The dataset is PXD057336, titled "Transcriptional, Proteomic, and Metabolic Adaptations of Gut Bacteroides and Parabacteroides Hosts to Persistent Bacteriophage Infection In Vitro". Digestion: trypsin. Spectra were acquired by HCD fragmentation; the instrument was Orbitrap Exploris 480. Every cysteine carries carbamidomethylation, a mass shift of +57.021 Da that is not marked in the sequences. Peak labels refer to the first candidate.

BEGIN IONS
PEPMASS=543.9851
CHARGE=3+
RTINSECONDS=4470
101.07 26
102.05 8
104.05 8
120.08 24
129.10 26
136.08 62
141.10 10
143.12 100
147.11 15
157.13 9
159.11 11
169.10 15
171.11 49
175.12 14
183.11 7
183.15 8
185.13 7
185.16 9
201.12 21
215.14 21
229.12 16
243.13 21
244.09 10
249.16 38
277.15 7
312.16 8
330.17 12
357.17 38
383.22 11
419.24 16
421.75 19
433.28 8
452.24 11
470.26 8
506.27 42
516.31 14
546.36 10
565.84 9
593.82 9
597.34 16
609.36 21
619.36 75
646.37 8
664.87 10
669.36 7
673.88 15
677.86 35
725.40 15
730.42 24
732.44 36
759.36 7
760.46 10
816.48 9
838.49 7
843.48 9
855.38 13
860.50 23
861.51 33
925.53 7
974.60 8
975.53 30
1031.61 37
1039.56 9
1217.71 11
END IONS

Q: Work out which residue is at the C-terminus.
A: Lysine, i.e. K.

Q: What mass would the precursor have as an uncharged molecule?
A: 1628.933 Da, i.e. (m/z − 1.00728) × 3.

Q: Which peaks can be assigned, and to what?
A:
y1 +K	147.11
y4 +AKS	433.28
y5 +L	546.36
y7 +DV	760.46
y8 +T	861.51
y10 +GI	1031.61
y10++	516.31
y11++ +V	565.84
y12 +S	1217.71
y12++	609.36
y13++ +E	673.88
y14++ +L	730.42
b2 +AV	171.11
y1-H2O	129.10
y13-H2O++	664.87
a2	143.12
int LES-H2O	312.16
int LES	330.17
E immonium	102.05

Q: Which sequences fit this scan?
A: AVLESVGITDVLAKSK (confident, 99%)
Further peaks fit a co-eluting peptide: IDQIISPFR, 2+, precursor 544.81. Ions: y1 175.12, b2 229.12, b3 357.17, y3 419.24, b4 470.26, y4 506.27, y5 619.36, y6 732.44, y7 860.50, y8 975.53